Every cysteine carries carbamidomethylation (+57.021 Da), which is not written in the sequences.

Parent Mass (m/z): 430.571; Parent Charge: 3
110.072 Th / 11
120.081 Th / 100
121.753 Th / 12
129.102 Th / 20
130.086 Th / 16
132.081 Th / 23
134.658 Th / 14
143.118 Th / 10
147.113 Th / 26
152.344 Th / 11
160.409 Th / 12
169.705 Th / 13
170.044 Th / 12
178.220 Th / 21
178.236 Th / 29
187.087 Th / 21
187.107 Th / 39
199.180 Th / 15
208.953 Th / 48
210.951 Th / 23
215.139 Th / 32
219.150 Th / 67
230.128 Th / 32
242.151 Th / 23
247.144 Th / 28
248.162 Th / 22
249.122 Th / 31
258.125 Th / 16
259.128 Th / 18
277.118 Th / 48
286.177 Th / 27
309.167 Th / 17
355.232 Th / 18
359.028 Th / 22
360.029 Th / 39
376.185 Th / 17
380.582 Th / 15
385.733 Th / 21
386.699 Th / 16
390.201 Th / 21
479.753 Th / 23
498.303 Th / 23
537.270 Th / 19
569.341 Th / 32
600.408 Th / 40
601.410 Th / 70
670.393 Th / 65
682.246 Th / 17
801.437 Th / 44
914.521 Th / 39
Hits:
1. VFELMTALHTK (99%)
Mods: none; Theoretical neutral mass: 1288.6849 Da; Share of listed intensity explained: 40%; Bond coverage: 8 of 10; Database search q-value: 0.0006; Residues the ladder does not order: V1-F2, L8-H9
Explained peaks: immonium H = 110.072; immonium F = 120.081; y1-H2O = 129.102; y1-NH3 = 130.086; y1 = 147.113; a2 = 219.150; b2 = 247.144; y2 = 248.162; int TAL = 286.177; b3 = 376.185; int FEL = 390.201; y4 = 498.303; y5 = 569.341; y6 = 670.393; y7 = 801.437; y8 = 914.521

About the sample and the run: Peptides were produced with trypsin as the protease. MS2 spectra: HCD, acquired on Orbitrap Fusion Lumos.